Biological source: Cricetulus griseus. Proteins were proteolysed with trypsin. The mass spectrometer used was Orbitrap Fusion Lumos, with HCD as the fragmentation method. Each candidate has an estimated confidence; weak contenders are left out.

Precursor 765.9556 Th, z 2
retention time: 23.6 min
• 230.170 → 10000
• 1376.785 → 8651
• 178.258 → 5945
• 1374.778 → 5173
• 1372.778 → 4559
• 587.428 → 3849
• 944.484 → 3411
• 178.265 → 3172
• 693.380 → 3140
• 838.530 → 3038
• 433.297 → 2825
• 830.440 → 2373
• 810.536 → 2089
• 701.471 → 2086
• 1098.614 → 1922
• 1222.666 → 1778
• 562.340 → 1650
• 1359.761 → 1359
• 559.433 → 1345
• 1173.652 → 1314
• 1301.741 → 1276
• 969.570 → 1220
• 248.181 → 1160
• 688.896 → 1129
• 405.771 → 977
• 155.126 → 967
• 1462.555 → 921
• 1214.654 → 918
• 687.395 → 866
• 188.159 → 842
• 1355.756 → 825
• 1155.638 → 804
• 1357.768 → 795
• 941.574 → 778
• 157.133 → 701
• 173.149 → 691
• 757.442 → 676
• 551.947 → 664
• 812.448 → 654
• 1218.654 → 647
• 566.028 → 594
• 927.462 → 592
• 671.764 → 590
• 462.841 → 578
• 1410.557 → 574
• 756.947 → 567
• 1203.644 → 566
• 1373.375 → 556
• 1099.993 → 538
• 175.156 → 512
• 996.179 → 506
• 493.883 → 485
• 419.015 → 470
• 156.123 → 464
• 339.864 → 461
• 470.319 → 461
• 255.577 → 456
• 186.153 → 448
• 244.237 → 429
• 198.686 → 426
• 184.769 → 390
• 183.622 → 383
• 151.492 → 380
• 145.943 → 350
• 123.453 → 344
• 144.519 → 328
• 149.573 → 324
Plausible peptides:
1. (tmt)-K(tmt)NHMEGK(tmt) - very high
Monoisotopic mass: 1529.8957 Da | Mass error: +0.6 ppm
Peak identities: intact tag = 230.170; y2 = 433.297; a1 = 559.433; y3 = 562.340; b1 = 587.428; y4 = 693.380; b2 = 701.471; precursor-18^2 = 756.947; precursor-17^2 = 757.442; a3 = 810.536; y5 = 830.440; b3 = 838.530; y6-17 = 927.462; a4 = 941.574; y6 = 944.484; b4 = 969.570; b5 = 1098.614; b6 = 1155.638